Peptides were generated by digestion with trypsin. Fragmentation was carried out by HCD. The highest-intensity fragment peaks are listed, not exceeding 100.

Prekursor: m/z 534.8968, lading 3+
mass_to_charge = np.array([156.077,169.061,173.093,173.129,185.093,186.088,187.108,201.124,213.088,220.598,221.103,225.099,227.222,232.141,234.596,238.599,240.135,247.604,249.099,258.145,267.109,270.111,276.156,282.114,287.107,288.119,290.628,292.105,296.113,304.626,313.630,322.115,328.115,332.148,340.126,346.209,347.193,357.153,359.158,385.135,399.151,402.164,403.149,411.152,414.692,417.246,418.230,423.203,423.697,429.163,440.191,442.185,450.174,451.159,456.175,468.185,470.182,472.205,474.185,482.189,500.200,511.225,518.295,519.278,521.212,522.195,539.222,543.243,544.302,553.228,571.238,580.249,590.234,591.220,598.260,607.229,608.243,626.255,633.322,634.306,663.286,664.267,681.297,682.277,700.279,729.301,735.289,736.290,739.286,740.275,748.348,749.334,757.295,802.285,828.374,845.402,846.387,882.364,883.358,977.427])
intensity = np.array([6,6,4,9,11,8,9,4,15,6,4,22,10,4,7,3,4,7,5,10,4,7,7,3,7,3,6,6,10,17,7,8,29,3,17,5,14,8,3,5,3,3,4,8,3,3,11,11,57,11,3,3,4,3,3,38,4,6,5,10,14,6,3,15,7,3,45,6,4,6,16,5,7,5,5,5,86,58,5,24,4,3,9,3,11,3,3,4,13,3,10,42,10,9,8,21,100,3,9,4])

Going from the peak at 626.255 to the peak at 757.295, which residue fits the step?
The distance between the peaks is 131.040, which fits the residue mass of methionine (M), 131.040.

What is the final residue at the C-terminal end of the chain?
Lysine (K).

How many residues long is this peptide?
It contains 15 residues.

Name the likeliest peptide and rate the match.
HSDQASMPDDTAAQ(deam)K
Posterior probability: 0.99
Also possible: none

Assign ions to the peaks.
173.093 internal-TA, 185.093 internal-PD-CO, 213.088 internal-PD, 225.099 b2, 234.596 b4(2+), 258.145 y2-H2O, 270.111 internal-DTA-H2O, 276.156 y2, 288.119 internal-DTA, 304.626 b6-H2O(2+), 313.630 b6(2+), 322.115 b3-H2O, 328.115 internal-PDD, 340.126 b3, 347.193 y3, 359.158 internal-DTAA, 402.164 internal-SDQA, 403.149 internal-DDTA, 414.692 y8-H2O(2+), 418.230 y4, 423.697 y8(2+), 429.163 internal-PDDT, 440.191 a4, 450.174 b4-H2O, 451.159 b4-NH3, 468.185 b4, 500.200 internal-PDDTA, 511.225 a5, 519.278 y5, 521.212 b5-H2O, 522.195 b5-NH3, 539.222 b5, 571.238 internal-PDDTAA, 598.260 a6, 608.243 b6-H2O, 626.255 b6, 634.306 y6, 664.267 b13(2+), 729.301 a7, 739.286 b7-H2O, 740.275 b7-NH3, 749.334 y7, 757.295 b7, 828.374 y8-H2O, 846.387 y8, 977.427 y9

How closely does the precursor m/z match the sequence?
m/z calculated: 534.8949. Resulting error: +3.6 ppm.